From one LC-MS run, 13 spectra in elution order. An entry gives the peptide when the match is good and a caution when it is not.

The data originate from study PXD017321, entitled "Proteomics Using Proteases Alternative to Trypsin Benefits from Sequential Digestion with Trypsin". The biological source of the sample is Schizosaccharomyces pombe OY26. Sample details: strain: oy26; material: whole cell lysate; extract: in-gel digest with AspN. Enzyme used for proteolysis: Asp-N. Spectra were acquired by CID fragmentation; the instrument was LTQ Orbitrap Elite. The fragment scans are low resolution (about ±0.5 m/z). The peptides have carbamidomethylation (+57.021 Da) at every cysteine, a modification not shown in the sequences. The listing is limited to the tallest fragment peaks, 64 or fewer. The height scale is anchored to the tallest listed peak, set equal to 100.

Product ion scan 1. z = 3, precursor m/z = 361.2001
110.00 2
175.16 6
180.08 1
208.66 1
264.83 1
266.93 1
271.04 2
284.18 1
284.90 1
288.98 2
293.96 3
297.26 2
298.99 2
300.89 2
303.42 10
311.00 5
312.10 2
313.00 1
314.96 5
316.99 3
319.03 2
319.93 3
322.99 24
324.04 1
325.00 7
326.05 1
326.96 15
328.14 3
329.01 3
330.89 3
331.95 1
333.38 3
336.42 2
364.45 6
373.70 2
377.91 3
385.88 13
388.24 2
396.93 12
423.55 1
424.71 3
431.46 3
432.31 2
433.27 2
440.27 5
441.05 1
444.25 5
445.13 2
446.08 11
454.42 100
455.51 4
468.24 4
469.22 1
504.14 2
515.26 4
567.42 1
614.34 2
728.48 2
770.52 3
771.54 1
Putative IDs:
#1 DRTAAVRHVG [0.99]
Formula: C44H76N18O14
Matched intensity: 62%
Order taken from the database: R2-A4, V9-G10
Interpreted peaks:
110.00 2 ?
175.16 6 y2
180.08 1 ?
208.66 1 ?
264.83 1 ?
266.93 1 ?
271.04 2 ?
284.18 1 ?
284.90 1 ?
288.98 2 ?
293.96 3 ?
297.26 2 ?
298.99 2 ?
300.89 2 ?
303.42 10 b8^3
311.00 5 ?
312.10 2 ?
313.00 1 ?
314.96 5 ?
316.99 3 ?
319.03 2 ?
319.93 3 y6^2
322.99 24 y9^3
324.04 1 ?
325.00 7 ?
326.05 1 ?
326.96 15 ?
328.14 3 ?
329.01 3 ?
330.89 3 ?
331.95 1 ?
333.38 3 ?
336.42 2 ?
364.45 6 ?
373.70 2 ?
377.91 3 ?
385.88 13 b7^2
388.24 2 ?
396.93 12 y8-18^2
423.55 1 ?
424.71 3 ?
431.46 3 ?
432.31 2 ?
433.27 2 ?
440.27 5 ?
441.05 1 ?
444.25 5 b4
445.13 2 ?
446.08 11 b8-17^2
454.42 100 b8^2
455.51 4 ?
468.24 4 y4
469.22 1 y4 M+1
504.14 2 ?
515.26 4 b5
567.42 1 ?
614.34 2 ?
728.48 2 ?
770.52 3 b7
771.54 1 b7 M+1

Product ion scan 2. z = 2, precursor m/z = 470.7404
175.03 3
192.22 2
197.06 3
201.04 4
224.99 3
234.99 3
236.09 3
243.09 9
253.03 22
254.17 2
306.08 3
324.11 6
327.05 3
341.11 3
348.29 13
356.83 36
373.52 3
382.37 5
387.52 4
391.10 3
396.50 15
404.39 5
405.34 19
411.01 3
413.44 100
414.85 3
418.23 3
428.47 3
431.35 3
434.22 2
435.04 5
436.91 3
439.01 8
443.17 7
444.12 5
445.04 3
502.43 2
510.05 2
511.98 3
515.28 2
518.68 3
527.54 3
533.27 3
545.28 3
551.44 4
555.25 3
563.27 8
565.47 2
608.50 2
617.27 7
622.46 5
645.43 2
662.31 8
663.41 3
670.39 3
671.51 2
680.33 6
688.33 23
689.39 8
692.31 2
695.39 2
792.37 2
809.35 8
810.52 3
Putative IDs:
#1 DHAKVEEL [0.99]
Formula: C40H65N11O15
Matched intensity: 54%
Order taken from the database: K4-E6
Interpreted peaks:
175.03 3 ?
192.22 2 ?
197.06 3 ?
201.04 4 ?
224.99 3 a2
234.99 3 b2-18
236.09 3 ?
243.09 9 y2-18
253.03 22 b2
254.17 2 ?
306.08 3 b3-18
324.11 6 b3
327.05 3 ?
341.11 3 ?
348.29 13 ?
356.83 36 ?
373.52 3 ?
382.37 5 ?
387.52 4 ?
391.10 3 ?
396.50 15 ?
404.39 5 ?
405.34 19 b7^2
411.01 3 ?
413.44 100 y7^2
414.85 3 ?
418.23 3 ?
428.47 3 ?
431.35 3 ?
434.22 2 b4-18
435.04 5 ?
436.91 3 ?
439.01 8 ?
443.17 7 ?
444.12 5 ?
445.04 3 ?
502.43 2 ?
510.05 2 ?
511.98 3 ?
515.28 2 ?
518.68 3 ?
527.54 3 ?
533.27 3 b5-18
545.28 3 ?
551.44 4 ?
555.25 3 ?
563.27 8 ?
565.47 2 ?
608.50 2 ?
617.27 7 y5
622.46 5 ?
645.43 2 ?
662.31 8 b6-18
663.41 3 b6-18 M+1
670.39 3 y6-18
671.51 2 ?
680.33 6 b6
688.33 23 y6
689.39 8 y6 M+1
692.31 2 ?
695.39 2 ?
792.37 2 b7-17
809.35 8 b7
810.52 3 b7 M+1

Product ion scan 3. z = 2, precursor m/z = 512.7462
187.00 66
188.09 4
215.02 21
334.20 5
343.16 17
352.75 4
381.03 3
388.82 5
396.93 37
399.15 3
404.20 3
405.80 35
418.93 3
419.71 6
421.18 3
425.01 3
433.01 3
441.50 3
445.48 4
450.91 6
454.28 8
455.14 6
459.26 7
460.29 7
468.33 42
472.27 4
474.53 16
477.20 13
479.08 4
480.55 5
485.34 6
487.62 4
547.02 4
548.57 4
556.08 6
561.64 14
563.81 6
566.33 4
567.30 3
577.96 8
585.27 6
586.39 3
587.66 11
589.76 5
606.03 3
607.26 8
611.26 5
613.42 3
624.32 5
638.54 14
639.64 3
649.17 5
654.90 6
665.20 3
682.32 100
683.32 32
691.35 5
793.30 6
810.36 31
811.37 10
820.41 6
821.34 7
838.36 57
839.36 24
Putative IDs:
#1 DVQPHNFPA [0.99]
Formula: C46H65N13O14
Matched intensity: 62%
Order taken from the database: D1-V2, H5-N6
Interpreted peaks:
187.00 66 y2 or a2
188.09 4 ?
215.02 21 b2
334.20 5 y3
343.16 17 b3
352.75 4 ?
381.03 3 ?
388.82 5 ?
396.93 37 ?
399.15 3 ?
404.20 3 ?
405.80 35 y7^2
418.93 3 ?
419.71 6 ?
421.18 3 ?
425.01 3 ?
433.01 3 ?
441.50 3 ?
445.48 4 ?
450.91 6 ?
454.28 8 ?
455.14 6 ?
459.26 7 ?
460.29 7 ?
468.33 42 b8^2
472.27 4 ?
474.53 16 ?
477.20 13 ?
479.08 4 ?
480.55 5 ?
485.34 6 ?
487.62 4 ?
547.02 4 ?
548.57 4 ?
556.08 6 ?
561.64 14 ?
563.81 6 ?
566.33 4 ?
567.30 3 ?
577.96 8 ?
585.27 6 y5
586.39 3 y5 M+1
587.66 11 ?
589.76 5 ?
606.03 3 ?
607.26 8 ?
611.26 5 ?
613.42 3 ?
624.32 5 ?
638.54 14 ?
639.64 3 ?
649.17 5 ?
654.90 6 ?
665.20 3 ?
682.32 100 y6
683.32 32 y6 M+1
691.35 5 b6
793.30 6 y7-17
810.36 31 y7
811.37 10 y7 M+1
820.41 6 b7-18
821.34 7 b7-17
838.36 57 b7
839.36 24 b7 M+1

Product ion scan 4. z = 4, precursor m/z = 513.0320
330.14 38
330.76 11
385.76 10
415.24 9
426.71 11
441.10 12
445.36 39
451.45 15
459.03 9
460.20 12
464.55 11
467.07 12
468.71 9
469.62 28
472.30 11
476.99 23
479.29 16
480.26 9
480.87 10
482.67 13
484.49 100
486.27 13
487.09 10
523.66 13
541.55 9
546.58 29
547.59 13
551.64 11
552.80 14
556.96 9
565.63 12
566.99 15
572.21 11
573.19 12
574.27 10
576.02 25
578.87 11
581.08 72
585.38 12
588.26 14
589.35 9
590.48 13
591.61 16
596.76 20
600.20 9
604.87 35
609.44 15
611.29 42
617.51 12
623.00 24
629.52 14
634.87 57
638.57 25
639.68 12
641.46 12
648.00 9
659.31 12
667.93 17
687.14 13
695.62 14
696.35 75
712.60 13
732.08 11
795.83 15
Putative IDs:
#1 DAGRRFKSLETEAKKLAE [0.90]
Formula: C88H149N27O29
Matched intensity: 30%
Order taken from the database: D1-E10, T11-E12, K15-L16
Interpreted peaks:
330.14 38 y6^2
330.76 11 ?
385.76 10 ?
415.24 9 ?
426.71 11 ?
441.10 12 ?
445.36 39 y8^2
451.45 15 ?
459.03 9 ?
460.20 12 y4
464.55 11 ?
467.07 12 ?
468.71 9 ?
469.62 28 ?
472.30 11 ?
476.99 23 ?
479.29 16 ?
480.26 9 ?
480.87 10 ?
482.67 13 ?
484.49 100 ?
486.27 13 ?
487.09 10 ?
523.66 13 ?
541.55 9 ?
546.58 29 ?
547.59 13 ?
551.64 11 ?
552.80 14 ?
556.96 9 ?
565.63 12 ?
566.99 15 ?
572.21 11 ?
573.19 12 ?
574.27 10 ?
576.02 25 ?
578.87 11 ?
581.08 72 b10^2
585.38 12 ?
588.26 14 y5
589.35 9 ?
590.48 13 ?
591.61 16 ?
596.76 20 ?
600.20 9 ?
604.87 35 ?
609.44 15 ?
611.29 42 b16^3
617.51 12 ?
623.00 24 ?
629.52 14 ?
634.87 57 b17^3
638.57 25 ?
639.68 12 ?
641.46 12 ?
648.00 9 ?
659.31 12 y6
667.93 17 ?
687.14 13 ?
695.62 14 ?
696.35 75 b12^2
712.60 13 ?
732.08 11 ?
795.83 15 ?

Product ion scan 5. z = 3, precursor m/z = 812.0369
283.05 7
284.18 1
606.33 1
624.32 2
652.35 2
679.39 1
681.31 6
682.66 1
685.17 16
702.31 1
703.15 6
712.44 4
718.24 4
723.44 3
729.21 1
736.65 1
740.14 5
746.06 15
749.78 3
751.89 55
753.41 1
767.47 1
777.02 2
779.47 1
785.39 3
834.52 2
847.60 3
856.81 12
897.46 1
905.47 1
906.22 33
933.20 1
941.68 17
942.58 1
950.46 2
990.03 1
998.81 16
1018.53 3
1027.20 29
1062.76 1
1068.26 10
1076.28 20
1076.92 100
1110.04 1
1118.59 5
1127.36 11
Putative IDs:
#1 DVCARCQGGNNAGHTIVANGVTY [0.99]
Formula: C98H156N34O35S2
Matched intensity: 76%
Order taken from the database: D1-N10, N11-H14, T15-I16
Interpreted peaks:
283.05 7 y2
284.18 1 ?
606.33 1 ?
624.32 2 ?
652.35 2 ?
679.39 1 ?
681.31 6 ?
682.66 1 ?
685.17 16 b20^3
702.31 1 ?
703.15 6 ?
712.44 4 ?
718.24 4 b21^3
723.44 3 y7
729.21 1 ?
736.65 1 ?
740.14 5 ?
746.06 15 ?
749.78 3 b14^2
751.89 55 b22^3
753.41 1 ?
767.47 1 ?
777.02 2 ?
779.47 1 ?
785.39 3 ?
834.52 2 ?
847.60 3 b16-18^2
856.81 12 b16^2
897.46 1 ?
905.47 1 ?
906.22 33 b17^2
933.20 1 ?
941.68 17 b18^2
942.58 1 ?
950.46 2 ?
990.03 1 ?
998.81 16 b19^2
1018.53 3 ?
1027.20 29 b20^2
1062.76 1 ?
1068.26 10 ?
1076.28 20 ?
1076.92 100 b21^2
1110.04 1 ?
1118.59 5 b10
1127.36 11 b22^2

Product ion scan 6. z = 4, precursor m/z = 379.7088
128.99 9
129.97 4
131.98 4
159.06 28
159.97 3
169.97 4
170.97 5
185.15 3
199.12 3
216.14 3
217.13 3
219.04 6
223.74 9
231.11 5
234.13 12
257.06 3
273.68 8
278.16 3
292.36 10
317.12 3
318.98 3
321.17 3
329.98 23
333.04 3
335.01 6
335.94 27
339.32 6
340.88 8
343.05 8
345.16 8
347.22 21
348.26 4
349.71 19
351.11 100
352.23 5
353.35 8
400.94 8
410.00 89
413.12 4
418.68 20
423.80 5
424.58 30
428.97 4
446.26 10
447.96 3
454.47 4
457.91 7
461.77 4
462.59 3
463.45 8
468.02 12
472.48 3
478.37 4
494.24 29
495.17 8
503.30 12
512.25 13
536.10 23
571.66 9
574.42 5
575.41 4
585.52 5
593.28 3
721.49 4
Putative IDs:
#1 DMKHWPFKVISK [0.99]
Formula: C72H110N18O16S
Matched intensity: 37%
Order taken from the database: D1-K3, S11-K12
Interpreted peaks:
128.99 9 ?
129.97 4 ?
131.98 4 ?
159.06 28 immonium W
159.97 3 ?
169.97 4 ?
170.97 5 ?
185.15 3 ?
199.12 3 ?
216.14 3 y2-18
217.13 3 ?
219.04 6 a2
223.74 9 y4^2
231.11 5 ?
234.13 12 y2
257.06 3 ?
273.68 8 y7^3
278.16 3 ?
292.36 10 ?
317.12 3 ?
318.98 3 ?
321.17 3 ?
329.98 23 ?
333.04 3 ?
335.01 6 ?
335.94 27 ?
339.32 6 ?
340.88 8 ?
343.05 8 ?
345.16 8 ?
347.22 21 y3
348.26 4 ?
349.71 19 b5^2
351.11 100 ?
352.23 5 ?
353.35 8 ?
400.94 8 y7-18^2
410.00 89 y7^2
413.12 4 ?
418.68 20 ?
423.80 5 ?
424.58 30 ?
428.97 4 ?
446.26 10 y4
447.96 3 ?
454.47 4 ?
457.91 7 ?
461.77 4 ?
462.59 3 ?
463.45 8 ?
468.02 12 ?
472.48 3 ?
478.37 4 ?
494.24 29 ?
495.17 8 ?
503.30 12 ?
512.25 13 b4
536.10 23 b8^2
571.66 9 y9^2
574.42 5 y5
575.41 4 ?
585.52 5 ?
593.28 3 ?
721.49 4 y6

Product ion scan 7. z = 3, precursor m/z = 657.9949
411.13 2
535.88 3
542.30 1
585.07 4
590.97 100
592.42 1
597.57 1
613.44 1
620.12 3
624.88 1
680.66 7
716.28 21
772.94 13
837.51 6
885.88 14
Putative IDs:
#1 DSPELANQCGLSRKHIF [0.60]
Interpreted peaks:
411.13 2 ?
535.88 3 ?
542.30 1 ?
585.07 4 ?
590.97 100 y15^3
592.42 1 ?
597.57 1 ?
613.44 1 ?
620.12 3 ?
624.88 1 ?
680.66 7 y11^2
716.28 21 y12^2
772.94 13 ?
837.51 6 ?
885.88 14 y15^2

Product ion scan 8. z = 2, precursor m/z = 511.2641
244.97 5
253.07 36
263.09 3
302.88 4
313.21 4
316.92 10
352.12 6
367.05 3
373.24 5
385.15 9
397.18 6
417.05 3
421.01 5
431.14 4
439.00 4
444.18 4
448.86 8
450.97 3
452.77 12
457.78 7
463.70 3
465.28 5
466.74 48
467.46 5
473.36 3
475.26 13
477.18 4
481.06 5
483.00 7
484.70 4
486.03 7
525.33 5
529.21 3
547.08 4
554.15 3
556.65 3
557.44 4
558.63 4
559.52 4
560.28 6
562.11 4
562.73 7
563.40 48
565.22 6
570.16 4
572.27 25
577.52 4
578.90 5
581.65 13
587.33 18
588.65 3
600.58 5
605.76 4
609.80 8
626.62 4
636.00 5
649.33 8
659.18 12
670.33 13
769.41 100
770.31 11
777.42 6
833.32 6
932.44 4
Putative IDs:
#1 DEKPSIVYA [0.99]
Formula: C46H72N10O16
Matched intensity: 42%
Order taken from the database: D1-E2, P4-S5
Interpreted peaks:
244.97 5 b2
253.07 36 y2
263.09 3 ?
302.88 4 ?
313.21 4 ?
316.92 10 ?
352.12 6 y3
367.05 3 ?
373.24 5 b3
385.15 9 b7^2
397.18 6 ?
417.05 3 ?
421.01 5 ?
431.14 4 ?
439.00 4 ?
444.18 4 ?
448.86 8 ?
450.97 3 ?
452.77 12 ?
457.78 7 ?
463.70 3 ?
465.28 5 y4
466.74 48 b8^2
467.46 5 ?
473.36 3 ?
475.26 13 ?
477.18 4 ?
481.06 5 ?
483.00 7 ?
484.70 4 ?
486.03 7 ?
525.33 5 ?
529.21 3 ?
547.08 4 ?
554.15 3 ?
556.65 3 ?
557.44 4 ?
558.63 4 ?
559.52 4 ?
560.28 6 ?
562.11 4 ?
562.73 7 ?
563.40 48 ?
565.22 6 ?
570.16 4 ?
572.27 25 ?
577.52 4 ?
578.90 5 ?
581.65 13 ?
587.33 18 ?
588.65 3 ?
600.58 5 ?
605.76 4 ?
609.80 8 ?
626.62 4 ?
636.00 5 ?
649.33 8 y6
659.18 12 ?
670.33 13 b6
769.41 100 b7
770.31 11 b7 M+1
777.42 6 y7
833.32 6 ?
932.44 4 b8

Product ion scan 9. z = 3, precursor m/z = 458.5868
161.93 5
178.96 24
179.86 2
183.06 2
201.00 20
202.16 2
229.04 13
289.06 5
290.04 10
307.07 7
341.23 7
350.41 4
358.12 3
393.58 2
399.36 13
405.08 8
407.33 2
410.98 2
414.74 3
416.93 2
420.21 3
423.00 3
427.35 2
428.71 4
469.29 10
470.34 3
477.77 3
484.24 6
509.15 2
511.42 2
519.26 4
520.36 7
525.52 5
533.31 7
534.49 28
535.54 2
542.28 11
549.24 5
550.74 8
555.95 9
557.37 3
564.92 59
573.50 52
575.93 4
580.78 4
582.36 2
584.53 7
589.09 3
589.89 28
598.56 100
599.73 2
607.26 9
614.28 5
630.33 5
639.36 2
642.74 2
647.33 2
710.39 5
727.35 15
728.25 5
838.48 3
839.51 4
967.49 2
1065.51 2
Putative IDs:
#1 DLEKAGIKVIQC [0.99]
Formula: C59H104N16O19S
Matched intensity: 54%
Order taken from the database: D1-L2, K4-A5
Interpreted peaks:
161.93 5 ?
178.96 24 y1
179.86 2 ?
183.06 2 ?
201.00 20 a2
202.16 2 ?
229.04 13 b2
289.06 5 y2-18
290.04 10 y2-17
307.07 7 y2
341.23 7 ?
350.41 4 ?
358.12 3 b3
393.58 2 ?
399.36 13 b11^3
405.08 8 ?
407.33 2 ?
410.98 2 ?
414.74 3 ?
416.93 2 ?
420.21 3 y3
423.00 3 ?
427.35 2 ?
428.71 4 ?
469.29 10 ?
470.34 3 ?
477.77 3 b9^2
484.24 6 ?
509.15 2 ?
511.42 2 ?
519.26 4 y4
520.36 7 ?
525.52 5 ?
533.31 7 ?
534.49 28 b10^2
535.54 2 ?
542.28 11 ?
549.24 5 ?
550.74 8 ?
555.95 9 ?
557.37 3 b5
564.92 59 ?
573.50 52 y10^2
575.93 4 ?
580.78 4 ?
582.36 2 ?
584.53 7 ?
589.09 3 ?
589.89 28 ?
598.56 100 b11^2
599.73 2 ?
607.26 9 ?
614.28 5 b6
630.33 5 ?
639.36 2 ?
642.74 2 ?
647.33 2 y5
710.39 5 ?
727.35 15 b7
728.25 5 b7 M+1
838.48 3 ?
839.51 4 ?
967.49 2 ?
1065.51 2 ?

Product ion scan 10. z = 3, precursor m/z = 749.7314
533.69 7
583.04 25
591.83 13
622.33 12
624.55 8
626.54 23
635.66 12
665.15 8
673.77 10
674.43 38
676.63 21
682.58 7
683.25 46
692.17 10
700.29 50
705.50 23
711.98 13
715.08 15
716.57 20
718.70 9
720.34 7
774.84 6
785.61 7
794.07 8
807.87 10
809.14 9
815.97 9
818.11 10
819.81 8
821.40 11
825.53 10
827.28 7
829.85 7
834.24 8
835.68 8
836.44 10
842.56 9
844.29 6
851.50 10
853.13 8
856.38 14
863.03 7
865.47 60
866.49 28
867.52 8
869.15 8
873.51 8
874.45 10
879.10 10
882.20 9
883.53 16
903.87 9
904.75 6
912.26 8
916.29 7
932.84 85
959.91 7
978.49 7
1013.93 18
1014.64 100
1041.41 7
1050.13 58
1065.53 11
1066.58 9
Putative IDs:
#1 DLRQSTPIATVSLPERVYAM [0.90]
Formula: C98H163N27O31S
Matched intensity: 30%
Order taken from the database: D1-V11, P14-V17, Y18-A19
Interpreted peaks:
533.69 7 ?
583.04 25 y10^2 or b11-18^2
591.83 13 b11^2
622.33 12 y5-17 or b17^3
624.55 8 ?
626.54 23 ?
635.66 12 b12^2
665.15 8 ?
673.77 10 ?
674.43 38 ?
676.63 21 ?
682.58 7 ?
683.25 46 ?
692.17 10 b13^2
700.29 50 b19^3
705.50 23 ?
711.98 13 ?
715.08 15 ?
716.57 20 ?
718.70 9 ?
720.34 7 ?
774.84 6 ?
785.61 7 ?
794.07 8 ?
807.87 10 ?
809.14 9 ?
815.97 9 ?
818.11 10 ?
819.81 8 ?
821.40 11 ?
825.53 10 ?
827.28 7 ?
829.85 7 ?
834.24 8 ?
835.68 8 ?
836.44 10 ?
842.56 9 ?
844.29 6 ?
851.50 10 ?
853.13 8 ?
856.38 14 ?
863.03 7 ?
865.47 60 y7
866.49 28 y7 M+1
867.52 8 ?
869.15 8 ?
873.51 8 ?
874.45 10 ?
879.10 10 ?
882.20 9 ?
883.53 16 ?
903.87 9 ?
904.75 6 ?
912.26 8 ?
916.29 7 ?
932.84 85 b17^2
959.91 7 ?
978.49 7 y8
1013.93 18 ?
1014.64 100 ?
1041.41 7 ?
1050.13 58 ?
1065.53 11 y9
1066.58 9 ?

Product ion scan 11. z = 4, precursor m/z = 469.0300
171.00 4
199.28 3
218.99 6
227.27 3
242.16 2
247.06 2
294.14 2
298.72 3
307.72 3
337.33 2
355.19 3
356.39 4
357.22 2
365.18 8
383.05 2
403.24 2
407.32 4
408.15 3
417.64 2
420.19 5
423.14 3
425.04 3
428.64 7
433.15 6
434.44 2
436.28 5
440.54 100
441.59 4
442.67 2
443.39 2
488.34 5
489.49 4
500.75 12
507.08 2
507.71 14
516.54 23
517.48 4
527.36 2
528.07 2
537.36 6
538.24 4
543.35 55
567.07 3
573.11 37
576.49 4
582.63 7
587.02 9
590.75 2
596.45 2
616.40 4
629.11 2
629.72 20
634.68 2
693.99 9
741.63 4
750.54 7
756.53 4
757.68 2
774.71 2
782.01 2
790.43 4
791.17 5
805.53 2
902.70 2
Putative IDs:
#1 DMKLKLIEPLRELFK [0.99]
Formula: C87H149N21O22S
Matched intensity: 41%
Order taken from the database: L10-E12, F14-K15
Interpreted peaks:
171.00 4 ?
199.28 3 ?
218.99 6 ?
227.27 3 ?
242.16 2 ?
247.06 2 b2
294.14 2 y2
298.72 3 ?
307.72 3 ?
337.33 2 ?
355.19 3 ?
356.39 4 ?
357.22 2 ?
365.18 8 ?
383.05 2 ?
403.24 2 ?
407.32 4 y3
408.15 3 ?
417.64 2 ?
420.19 5 ?
423.14 3 ?
425.04 3 ?
428.64 7 ?
433.15 6 ?
434.44 2 ?
436.28 5 ?
440.54 100 ?
441.59 4 ?
442.67 2 ?
443.39 2 ?
488.34 5 b4
489.49 4 ?
500.75 12 y12^3
507.08 2 ?
507.71 14 y8-18^2 or y8-17^2
516.54 23 y8^2
517.48 4 ?
527.36 2 ?
528.07 2 ?
537.36 6 ?
538.24 4 ?
543.35 55 y13^3
567.07 3 ?
573.11 37 y9^2
576.49 4 ?
582.63 7 ?
587.02 9 y14^3
590.75 2 ?
596.45 2 ?
616.40 4 b5
629.11 2 ?
629.72 20 y10^2
634.68 2 ?
693.99 9 ?
741.63 4 ?
750.54 7 ?
756.53 4 ?
757.68 2 ?
774.71 2 ?
782.01 2 ?
790.43 4 ?
791.17 5 ?
805.53 2 y6
902.70 2 y7

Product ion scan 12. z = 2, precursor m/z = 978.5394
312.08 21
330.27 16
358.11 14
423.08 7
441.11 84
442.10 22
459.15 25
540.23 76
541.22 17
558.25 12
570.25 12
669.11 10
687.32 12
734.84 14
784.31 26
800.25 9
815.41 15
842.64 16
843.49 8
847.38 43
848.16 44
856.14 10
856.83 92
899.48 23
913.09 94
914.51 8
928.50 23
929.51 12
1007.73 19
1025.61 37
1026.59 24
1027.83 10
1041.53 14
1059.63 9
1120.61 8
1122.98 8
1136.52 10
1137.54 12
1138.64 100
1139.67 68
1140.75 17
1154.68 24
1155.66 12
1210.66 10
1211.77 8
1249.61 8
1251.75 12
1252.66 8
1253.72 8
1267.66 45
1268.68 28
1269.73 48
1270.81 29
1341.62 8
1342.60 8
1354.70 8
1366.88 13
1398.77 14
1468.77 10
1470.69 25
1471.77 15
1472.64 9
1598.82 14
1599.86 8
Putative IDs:
#1 [Acetyl]-SDITVEPIGKQMEKLIL [0.98]
Formula: C87H150N20O28S
Matched intensity: 52%
Order taken from the database: D2-T4, G9-Q11, K14-I16
Interpreted peaks:
312.08 21 ?
330.27 16 a3
358.11 14 b3 or y3
423.08 7 ?
441.11 84 b4-18
442.10 22 b4-18 M+1
459.15 25 b4
540.23 76 b5-18
541.22 17 b5-18 M+1
558.25 12 b5
570.25 12 ?
669.11 10 b6-18
687.32 12 b6
734.84 14 ?
784.31 26 b7
800.25 9 y14^2 or b14^2
815.41 15 ?
842.64 16 ?
843.49 8 ?
847.38 43 ?
848.16 44 ?
856.14 10 ?
856.83 92 y15^2 or b15^2
899.48 23 ?
913.09 94 b16^2
914.51 8 y16^2
928.50 23 ?
929.51 12 ?
1007.73 19 ?
1025.61 37 ?
1026.59 24 ?
1027.83 10 ?
1041.53 14 y9-18
1059.63 9 y9
1120.61 8 ?
1122.98 8 ?
1136.52 10 ?
1137.54 12 ?
1138.64 100 ?
1139.67 68 ?
1140.75 17 ?
1154.68 24 y10-18
1155.66 12 y10-18 M+1
1210.66 10 b11
1211.77 8 b11 M+1
1249.61 8 ?
1251.75 12 y11-18
1252.66 8 ?
1253.72 8 ?
1267.66 45 ?
1268.68 28 ?
1269.73 48 y11
1270.81 29 y11 M+1
1341.62 8 b12
1342.60 8 ?
1354.70 8 ?
1366.88 13 ?
1398.77 14 y12
1468.77 10 ?
1470.69 25 b13
1471.77 15 b13 M+1
1472.64 9 ?
1598.82 14 y14 or b14
1599.86 8 ?

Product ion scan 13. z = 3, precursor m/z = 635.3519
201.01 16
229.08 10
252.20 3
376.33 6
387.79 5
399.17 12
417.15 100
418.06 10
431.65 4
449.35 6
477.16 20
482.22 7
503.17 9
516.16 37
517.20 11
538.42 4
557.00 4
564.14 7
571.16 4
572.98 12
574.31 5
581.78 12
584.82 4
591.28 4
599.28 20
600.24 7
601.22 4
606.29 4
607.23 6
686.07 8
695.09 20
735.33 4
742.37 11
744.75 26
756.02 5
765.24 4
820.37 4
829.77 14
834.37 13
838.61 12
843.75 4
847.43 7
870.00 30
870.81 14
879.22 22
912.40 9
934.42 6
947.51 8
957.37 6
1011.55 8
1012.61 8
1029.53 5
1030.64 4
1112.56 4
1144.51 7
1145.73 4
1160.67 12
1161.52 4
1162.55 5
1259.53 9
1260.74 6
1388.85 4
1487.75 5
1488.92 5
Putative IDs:
#1 DIFTPLFLGASLIVPTAE [0.99]
Formula: C91H142N18O26
Matched intensity: 65%
Order taken from the database: D1-I2, F3-T4, L6-F7, P15-A17
Interpreted peaks:
201.01 16 y2-18 or a2
229.08 10 b2
252.20 3 ?
376.33 6 ?
387.79 5 ?
399.17 12 y4-18
417.15 100 y4
418.06 10 y4 M+1
431.65 4 ?
449.35 6 ?
477.16 20 b4
482.22 7 ?
503.17 9 b9^2
516.16 37 y5
517.20 11 y5 M+1
538.42 4 b10^2
557.00 4 ?
564.14 7 ?
571.16 4 ?
572.98 12 b11-18^2
574.31 5 b5
581.78 12 b11^2
584.82 4 ?
591.28 4 ?
599.28 20 ?
600.24 7 ?
601.22 4 ?
606.29 4 ?
607.23 6 ?
686.07 8 b13-18^2
695.09 20 b13^2
735.33 4 b14-18^2
742.37 11 y7
744.75 26 b14^2
756.02 5 ?
765.24 4 ?
820.37 4 ?
829.77 14 ?
834.37 13 b7
838.61 12 ?
843.75 4 ?
847.43 7 ?
870.00 30 b17-18^2
870.81 14 ?
879.22 22 b17^2
912.40 9 ?
934.42 6 ?
947.51 8 b8
957.37 6 y10
1011.55 8 ?
1012.61 8 ?
1029.53 5 ?
1030.64 4 ?
1112.56 4 ?
1144.51 7 b11-18
1145.73 4 ?
1160.67 12 ?
1161.52 4 ?
1162.55 5 b11
1259.53 9 ?
1260.74 6 ?
1388.85 4 b13
1487.75 5 b14
1488.92 5 b14 M+1